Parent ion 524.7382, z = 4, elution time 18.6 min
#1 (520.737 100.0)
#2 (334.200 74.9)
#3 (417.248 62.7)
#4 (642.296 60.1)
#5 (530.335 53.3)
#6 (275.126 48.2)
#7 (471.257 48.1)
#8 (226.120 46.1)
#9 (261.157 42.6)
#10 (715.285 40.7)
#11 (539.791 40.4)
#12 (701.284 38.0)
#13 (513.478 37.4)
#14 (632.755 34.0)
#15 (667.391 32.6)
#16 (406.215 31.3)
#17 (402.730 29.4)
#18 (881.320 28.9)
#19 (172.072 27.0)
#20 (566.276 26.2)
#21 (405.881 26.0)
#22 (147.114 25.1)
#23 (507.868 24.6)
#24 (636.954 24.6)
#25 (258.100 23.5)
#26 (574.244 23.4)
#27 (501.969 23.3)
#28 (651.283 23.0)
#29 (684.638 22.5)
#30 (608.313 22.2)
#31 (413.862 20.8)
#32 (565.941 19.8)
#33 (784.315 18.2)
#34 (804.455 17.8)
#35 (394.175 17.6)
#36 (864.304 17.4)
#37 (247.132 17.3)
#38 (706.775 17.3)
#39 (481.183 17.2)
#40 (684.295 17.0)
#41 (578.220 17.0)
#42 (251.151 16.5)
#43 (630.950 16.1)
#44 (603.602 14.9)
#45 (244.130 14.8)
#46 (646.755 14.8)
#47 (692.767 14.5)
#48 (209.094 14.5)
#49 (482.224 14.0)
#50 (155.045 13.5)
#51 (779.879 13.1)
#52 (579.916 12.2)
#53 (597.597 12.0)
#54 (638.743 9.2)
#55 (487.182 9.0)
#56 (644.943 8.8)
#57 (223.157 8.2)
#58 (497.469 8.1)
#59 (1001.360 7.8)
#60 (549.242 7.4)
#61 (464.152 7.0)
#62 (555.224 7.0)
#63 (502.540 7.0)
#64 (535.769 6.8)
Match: GNDNHNNDHHHHHLGVNK (99%)
Molecular formula: C85H122N36O28
Monoisotopic mass: 2094.9229 Da
Error: +0.4 ppm
Matched intensity: 58%
Cleavages seen: 12 of 17
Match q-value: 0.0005
Observed mass: 2094.924 Da
Residues the ladder does not order: G1-N2, D3-N4, N6-D8, G15-V16
Fragment assignments:
y1 147.114
b2-NH3 155.045
b2 172.072
internal HL-CO 223.157
y2-NH3 244.130
internal HH-CO 247.132
internal HL 251.151
y2 261.157
internal HH 275.126
y6^2 334.200
y7^2 402.730
y10^3 405.881
y10^3 isotope 406.215
y4 417.248
y8^2 471.257
internal NDNH 481.183
y5 530.335
y9^2 539.791
y14^3 565.941
y14^3 isotope 566.276
b10^2 578.220
y10^2 608.313
y16^3 642.296
b11^2 646.755
y6 667.391
b12-NH3^2 706.775
b12^2 715.285
y13^2 779.879
y7 804.455
b8-NH3 864.304
b8 881.320
b9-NH3 1001.360

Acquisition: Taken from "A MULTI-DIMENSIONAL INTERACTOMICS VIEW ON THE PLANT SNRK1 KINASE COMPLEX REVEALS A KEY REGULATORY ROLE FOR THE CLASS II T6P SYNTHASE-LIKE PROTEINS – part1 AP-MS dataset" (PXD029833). Organism(s): Arabidopsis thaliana. Digestion protease: trypsin.